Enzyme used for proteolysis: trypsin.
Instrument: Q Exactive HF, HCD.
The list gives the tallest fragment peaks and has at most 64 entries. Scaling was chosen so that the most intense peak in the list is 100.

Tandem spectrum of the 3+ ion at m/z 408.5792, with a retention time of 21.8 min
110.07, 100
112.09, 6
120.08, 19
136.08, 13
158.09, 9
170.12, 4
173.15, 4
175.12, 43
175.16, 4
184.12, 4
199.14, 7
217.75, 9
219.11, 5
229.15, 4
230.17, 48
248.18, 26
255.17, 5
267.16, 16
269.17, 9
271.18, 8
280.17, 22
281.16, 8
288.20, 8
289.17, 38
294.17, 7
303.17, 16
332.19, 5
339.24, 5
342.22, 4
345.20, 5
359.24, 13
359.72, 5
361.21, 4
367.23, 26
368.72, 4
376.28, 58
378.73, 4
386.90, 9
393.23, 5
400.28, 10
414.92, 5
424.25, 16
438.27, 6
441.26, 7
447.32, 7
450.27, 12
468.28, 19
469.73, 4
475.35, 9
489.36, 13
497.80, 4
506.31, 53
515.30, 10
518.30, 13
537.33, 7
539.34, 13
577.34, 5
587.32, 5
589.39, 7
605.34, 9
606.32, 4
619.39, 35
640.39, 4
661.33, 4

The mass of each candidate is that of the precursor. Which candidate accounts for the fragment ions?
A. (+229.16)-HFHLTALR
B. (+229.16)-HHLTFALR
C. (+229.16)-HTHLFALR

Option C. Matched b and y fragment ions: 5 for A, 7 for B and 12 for C.

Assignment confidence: 99%
Peak annotations: [(175.12, "y1"), (288.20, "y2"), (359.24, "y3"), (506.31, "y4"), (619.39, "y5"), (378.73, "y6++"), (367.23, "b1"), (184.12, "b1++"), (468.28, "b2"), (605.34, "b3"), (303.17, "b3++"), (359.72, "b4++"), (158.09, "y1-NH3"), (271.18, "y2-NH3"), (342.22, "y3-NH3"), (450.27, "b2-H2O"), (587.32, "b3-H2O"), (294.17, "b3-H2O++"), (424.25, "b5-H2O++"), (339.24, "a1"), (577.34, "a3"), (219.11, "internal FA"), (110.07, "imm H"), (112.09, "imm R-NH3"), (120.08, "imm F"), (230.17, "tag ion")]